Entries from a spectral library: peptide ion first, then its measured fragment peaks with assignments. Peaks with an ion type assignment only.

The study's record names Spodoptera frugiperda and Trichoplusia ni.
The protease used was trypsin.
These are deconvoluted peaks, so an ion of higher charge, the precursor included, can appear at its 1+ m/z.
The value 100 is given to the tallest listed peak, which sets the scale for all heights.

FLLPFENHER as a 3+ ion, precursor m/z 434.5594
120.081 79 imm F
175.118 18 y(1)
217.134 17 internal PF-CO
233.164 42 a(2)
245.129 4 internal PF
261.160 21 b(2)
304.162 4 y(2)
416.195 7 y(6)^2+
555.263 16 y(4)
684.308 40 y(5)
831.377 68 y(6)
928.429 100 y(7)
Posterior probability: 99%

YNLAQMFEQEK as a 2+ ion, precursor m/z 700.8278
120.081 13 imm F
129.102 10 y(1)-H2O
136.076 96 imm Y
147.113 19 y(1)
278.114 100 b(2)
391.202 17 b(3)
680.333 17 y(5)
811.370 41 y(6)
939.422 23 y(7)
1010.455 78 y(8)
1123.544 26 y(9)
Posterior probability: 99%